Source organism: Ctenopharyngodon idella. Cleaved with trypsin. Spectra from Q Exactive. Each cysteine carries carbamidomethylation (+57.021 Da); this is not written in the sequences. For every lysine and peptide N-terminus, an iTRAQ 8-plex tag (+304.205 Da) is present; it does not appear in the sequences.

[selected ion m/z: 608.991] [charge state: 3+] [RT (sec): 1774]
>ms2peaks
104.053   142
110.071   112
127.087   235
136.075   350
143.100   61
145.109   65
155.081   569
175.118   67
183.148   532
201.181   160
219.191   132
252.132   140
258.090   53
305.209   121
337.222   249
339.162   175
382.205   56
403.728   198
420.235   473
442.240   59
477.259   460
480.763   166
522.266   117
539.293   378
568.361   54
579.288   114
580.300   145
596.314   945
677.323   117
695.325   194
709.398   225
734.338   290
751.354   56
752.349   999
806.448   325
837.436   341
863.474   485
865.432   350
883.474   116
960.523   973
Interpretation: DGMSGLPGPIGPP[Oxidation]GPR
Certainty: leaning, 70%
Alternative assignments: none
Precursor neutral mass: 1823.951 Da
Peak assignments: 175.118 (y(1)); 442.240 (y(4)); 539.293 (y(5)); 596.314 (y(6)); 709.398 (y(7)); 806.448 (y(8)); 403.728 (y(8)++); 863.474 (y(9)); 960.523 (y(10)); 480.763 (y(10)++); 420.235 (b(1)); 477.259 (b(2)); 695.325 (b(4)); 752.349 (b(5)); 865.432 (b(6)); 522.266 (y(5)-NH3); 579.288 (y(6)-NH3); 677.323 (b(4)-H2O); 734.338 (b(5)-H2O); 580.300 (a(3)); 837.436 (a(6)); 127.087 (int PG-CO); 155.081 (int PG); 252.132 (int PGP); 104.053 (M immonium); 305.209 (tag ion)